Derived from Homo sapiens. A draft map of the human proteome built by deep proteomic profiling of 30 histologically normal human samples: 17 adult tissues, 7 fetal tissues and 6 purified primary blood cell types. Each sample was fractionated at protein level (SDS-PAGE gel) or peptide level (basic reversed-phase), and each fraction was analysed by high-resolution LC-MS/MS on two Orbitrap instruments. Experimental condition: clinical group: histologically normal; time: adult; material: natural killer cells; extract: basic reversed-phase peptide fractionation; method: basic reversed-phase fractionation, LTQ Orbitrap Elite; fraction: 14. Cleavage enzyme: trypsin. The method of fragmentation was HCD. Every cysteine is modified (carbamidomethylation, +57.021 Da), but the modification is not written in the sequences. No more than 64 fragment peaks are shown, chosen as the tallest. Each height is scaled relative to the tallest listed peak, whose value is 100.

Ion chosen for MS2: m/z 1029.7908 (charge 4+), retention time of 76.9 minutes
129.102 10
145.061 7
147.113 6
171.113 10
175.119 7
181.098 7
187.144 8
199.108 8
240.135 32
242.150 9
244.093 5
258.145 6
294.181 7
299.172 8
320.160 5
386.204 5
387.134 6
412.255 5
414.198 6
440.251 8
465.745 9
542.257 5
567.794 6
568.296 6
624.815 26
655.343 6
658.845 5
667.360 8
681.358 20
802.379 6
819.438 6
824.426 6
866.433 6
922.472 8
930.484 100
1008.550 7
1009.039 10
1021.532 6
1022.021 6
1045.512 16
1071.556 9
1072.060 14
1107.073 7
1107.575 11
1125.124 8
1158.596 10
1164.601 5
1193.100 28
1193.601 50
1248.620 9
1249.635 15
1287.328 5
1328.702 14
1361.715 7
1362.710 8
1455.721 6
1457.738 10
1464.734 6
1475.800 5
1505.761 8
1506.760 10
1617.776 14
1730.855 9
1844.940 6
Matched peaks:
* 147.113 = y1
* 930.484 = y7
* 465.745 = y7^2
* 1045.512 = y8
* 1158.596 = y9
* 1328.702 = y11
* 1457.738 = y12
* 1617.776 = y13
* 1730.855 = y14
* 922.472 = y15^2
* 1071.556 = y18^2
* 1107.073 = y19^2
* 1193.100 = y21^2
* 1249.635 = y22^2
* 145.061 = b1
* 258.145 = b2
* 1505.761 = b13
* 129.102 = y1-18
* 1455.721 = y26-17^2
* 240.135 = b2-18
* 171.113 = internal-LG
* 181.098 = internal-PT-18
* 199.108 = internal-PT
* 242.150 = internal-LQ
* 244.093 = internal-GDA
* 299.172 = internal-GLQ
* 412.255 = internal-GLQL
* 440.251 = internal-PTLQ
* 1072.060 = y18^2+i
* 1107.575 = y19^2+i
* 1193.601 = y21^2+i
* 1506.760 = b13+i
Top hit: (+43.01)-TLPTLQELHLSDNLLGDAGLQLLCEGLLDPQCRLEK
How sure: 0.90
PTMs: carbamylation on the N-terminus | Share of listed intensity explained: 66% | Protein match: Ribonuclease inhibitor (RNH1, P13489) | Taxon: Homo sapiens